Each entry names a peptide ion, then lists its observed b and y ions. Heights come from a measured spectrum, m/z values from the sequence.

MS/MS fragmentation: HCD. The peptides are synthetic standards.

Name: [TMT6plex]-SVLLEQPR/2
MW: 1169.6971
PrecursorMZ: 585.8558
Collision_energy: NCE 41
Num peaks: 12
175.119 24 y1
272.172 37 y2
317.202 39 b1
400.230 40 y3
416.271 53 b2
529.273 8 y4
529.355 100 b3
642.439 59 b4
755.441 20 y6
771.481 61 b5
854.509 16 y7
899.540 15 b6

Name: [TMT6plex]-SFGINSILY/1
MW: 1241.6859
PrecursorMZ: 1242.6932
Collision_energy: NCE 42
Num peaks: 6
317.202 50 b1
464.271 40 b2
521.292 100 b3
634.376 32 b4
748.419 59 b5
835.451 19 b6

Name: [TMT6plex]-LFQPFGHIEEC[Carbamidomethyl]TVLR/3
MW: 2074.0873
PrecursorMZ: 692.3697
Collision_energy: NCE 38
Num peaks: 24
175.119 28 y1
288.203 5 y2
343.254 24 b1
387.271 3 y3
488.319 5 y4
490.323 35 b2
528.795 20 b7++
578.793 5 y9++
585.337 5 b8++
607.303 2 y10++
618.381 100 b3
648.350 17 y5
649.858 5 b9++
714.380 4 b10++
729.364 4 y12++
777.392 19 y6
862.502 18 b5
906.435 53 y7
919.524 43 b6
1019.519 31 y8
1156.578 3 y9
1213.599 7 y10
1360.668 2 y11
1457.721 2 y12

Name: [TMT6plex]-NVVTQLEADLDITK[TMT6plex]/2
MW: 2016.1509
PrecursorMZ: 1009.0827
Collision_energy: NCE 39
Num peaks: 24
344.213 81 b1
376.276 55 y1
443.282 100 b2
477.323 49 y2
542.350 72 b3
590.407 60 y3
643.398 31 b4
705.434 18 y4
771.456 34 b5
818.518 26 y5
884.540 15 b6
933.545 10 y6
1004.583 15 y7
1013.583 16 b7
1084.620 5 b8
1133.625 12 y8
1199.647 11 b9
1246.709 9 y9
1312.731 2 b10
1374.768 3 y10
1427.758 7 b11
1475.815 7 y11
1540.842 1 b12
1574.884 3 y12

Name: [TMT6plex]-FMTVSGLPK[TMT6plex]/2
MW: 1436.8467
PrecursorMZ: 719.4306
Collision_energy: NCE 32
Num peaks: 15
376.276 6 y1
377.239 28 b1
473.328 100 y2
508.279 22 b2
586.413 6 y3
609.327 26 b3
643.434 17 y4
708.395 22 b4
730.466 36 y5
795.427 16 b5
829.534 14 y6
852.449 30 b6
930.582 18 y7
965.533 49 b7
1061.623 19 y8

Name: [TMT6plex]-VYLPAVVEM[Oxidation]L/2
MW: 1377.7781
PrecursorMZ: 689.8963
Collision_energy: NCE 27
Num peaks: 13
132.102 1 y1
279.137 70 y2
329.239 3 b1
408.180 28 y3
492.302 6 b2
507.248 19 y4
605.386 37 b3
606.317 2 y5
773.476 44 b5
872.544 100 b6
971.613 60 b7
1100.655 37 b8
1247.691 1 b9

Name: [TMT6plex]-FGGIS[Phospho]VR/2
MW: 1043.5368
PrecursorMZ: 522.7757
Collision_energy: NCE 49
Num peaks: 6
175.119 100 y1
274.187 22 y2
377.239 21 b1
434.260 26 b2
491.282 89 b3
604.366 15 b4

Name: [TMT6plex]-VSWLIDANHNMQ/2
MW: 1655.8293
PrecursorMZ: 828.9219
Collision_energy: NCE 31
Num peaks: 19
147.076 9 y1
278.117 3 y2
329.239 16 b1
392.160 4 y3
416.271 7 b2
529.219 13 y4
602.350 11 b3
633.346 39 b9++
643.262 4 y5
690.367 100 b10++
714.299 6 y6
715.434 22 b4
755.887 31 b11++
828.518 47 b5
943.545 35 b6
1014.582 16 b7
1128.625 40 b8
1265.684 4 b9
1328.605 3 y11

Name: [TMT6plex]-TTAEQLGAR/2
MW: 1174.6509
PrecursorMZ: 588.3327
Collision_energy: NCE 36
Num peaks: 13
175.119 3 y1
303.178 14 y3
331.218 44 b1
416.262 13 y4
432.266 25 b2
503.303 49 b3
544.320 62 y5
632.345 100 b4
673.363 9 y6
744.400 22 y7
760.404 95 b5
845.448 36 y8
873.488 23 b6

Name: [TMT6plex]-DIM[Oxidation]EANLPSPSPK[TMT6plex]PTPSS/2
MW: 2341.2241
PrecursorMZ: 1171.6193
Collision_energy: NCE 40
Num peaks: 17
193.082 3 y2
290.135 39 y3
345.197 100 b1
391.182 4 y4
458.281 48 b2
488.235 7 y5
605.317 8 b3
734.359 11 b4
805.396 7 b5
845.493 5 y6
919.439 20 b6
942.546 25 y7
1029.578 3 y8
1032.523 7 b7
1126.631 10 y9
1213.663 2 y10
1310.715 8 y11

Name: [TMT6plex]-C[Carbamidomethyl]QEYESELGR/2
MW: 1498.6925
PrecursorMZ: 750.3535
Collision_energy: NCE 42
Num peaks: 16
175.119 88 y1
232.140 21 y2
345.224 69 y3
390.201 52 b1
474.267 8 y4
518.259 36 b2
561.299 54 y5
647.302 100 b3
690.342 11 y6
810.365 48 b4
853.405 33 y7
939.408 48 b5
982.448 16 y8
1026.440 30 b6
1110.506 14 y9
1155.483 24 b7

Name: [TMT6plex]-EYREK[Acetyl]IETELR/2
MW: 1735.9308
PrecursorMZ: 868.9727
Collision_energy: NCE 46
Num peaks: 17
175.119 100 y1
288.203 70 y2
359.213 49 b1
417.246 4 y3
489.266 9 b5++
518.293 11 y4
522.276 15 b2
545.808 2 b6++
610.330 5 b7++
647.336 5 y5
678.377 5 b3
760.420 4 y6
807.420 43 b4
930.525 5 y7
977.525 3 b5
1059.568 2 y8
1219.652 2 b7

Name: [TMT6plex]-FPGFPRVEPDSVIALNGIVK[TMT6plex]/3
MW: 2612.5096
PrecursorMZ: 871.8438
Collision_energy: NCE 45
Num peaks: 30
376.276 100 y1
377.239 89 b1
466.271 12 b6++
475.344 70 y2
515.805 2 b7++
531.313 23 b3
580.327 17 b8++
588.428 9 y3
645.450 27 y4
678.381 54 b4
686.367 63 b10++
729.883 29 b11++
759.493 27 y5
775.434 3 b5
779.417 22 b12++
792.464 6 y13++
835.959 24 b13++
871.477 17 b14++
872.577 11 y6
928.019 3 b15++
931.535 4 b6
943.614 12 y7
985.041 4 b16++
1013.552 12 b17++
1119.628 3 b19++
1159.646 8 b8
1371.726 26 b10
1458.758 7 b11
1557.826 7 b12
1670.910 3 b13

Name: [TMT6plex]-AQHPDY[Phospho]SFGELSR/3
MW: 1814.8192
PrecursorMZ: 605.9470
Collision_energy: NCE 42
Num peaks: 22
175.119 40 y1
262.151 7 y2
283.666 7 b3++
301.207 41 b1
375.235 15 y3
389.706 26 b5++
429.266 100 b2
504.278 4 y4
511.221 11 b6++
554.737 4 b7++
561.299 23 y5
566.325 38 b3
625.758 4 y10++
656.782 2 b9++
708.367 15 y6
721.303 1 b10++
778.405 2 b5
795.400 20 y7
1021.434 2 b6
1038.429 11 y8
1153.456 15 y9
1250.509 5 y10